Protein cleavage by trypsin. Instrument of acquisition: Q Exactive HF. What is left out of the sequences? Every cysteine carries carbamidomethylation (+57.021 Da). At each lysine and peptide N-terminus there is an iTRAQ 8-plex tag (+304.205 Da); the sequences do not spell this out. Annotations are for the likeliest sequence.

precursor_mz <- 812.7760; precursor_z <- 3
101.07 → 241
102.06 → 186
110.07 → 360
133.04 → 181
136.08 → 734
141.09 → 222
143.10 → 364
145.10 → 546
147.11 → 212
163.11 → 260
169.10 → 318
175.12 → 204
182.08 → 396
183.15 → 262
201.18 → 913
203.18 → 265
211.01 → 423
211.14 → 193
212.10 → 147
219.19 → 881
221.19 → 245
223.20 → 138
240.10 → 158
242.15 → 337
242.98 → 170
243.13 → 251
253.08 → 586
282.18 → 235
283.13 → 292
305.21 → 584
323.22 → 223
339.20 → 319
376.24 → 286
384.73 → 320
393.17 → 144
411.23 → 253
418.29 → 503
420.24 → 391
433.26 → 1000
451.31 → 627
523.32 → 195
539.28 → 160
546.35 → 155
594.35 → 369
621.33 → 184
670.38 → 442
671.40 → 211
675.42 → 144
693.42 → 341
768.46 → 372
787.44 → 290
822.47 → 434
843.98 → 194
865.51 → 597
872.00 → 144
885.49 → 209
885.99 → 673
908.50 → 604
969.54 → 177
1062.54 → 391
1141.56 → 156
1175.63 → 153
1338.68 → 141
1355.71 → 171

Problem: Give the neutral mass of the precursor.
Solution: Evaluating 3 × (m/z − 1.00728) gives 2435.306 Da.

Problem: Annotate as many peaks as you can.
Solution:
* 182.08 = y1
* 283.13 = y2
* 621.33 = y5
* 420.24 = b1
* 1141.56 = b7
* 787.44 = b8++
* 843.98 = b9++
* 908.50 = b10++
* 393.17 = y3-H2O
* 885.49 = y12-H2O++
* 339.20 = internal-PLQ
* 101.07 = imm. Q
* 102.06 = imm. E
* 136.08 = imm. Y

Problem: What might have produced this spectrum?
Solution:
1. DQTYTLDKLEPLQTY - 0.99

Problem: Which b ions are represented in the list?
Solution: b1, b7, b8, b9 and b10.

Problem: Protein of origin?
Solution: Fasciclin-2 (C7M84_001105, A0A3R7QIP8), residues 558 to 572.

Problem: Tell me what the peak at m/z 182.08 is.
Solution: The ion at m/z 182.08 is y1, corresponding to the last residue (Y), charge 1+.

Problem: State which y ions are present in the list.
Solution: y1, y2 and y5.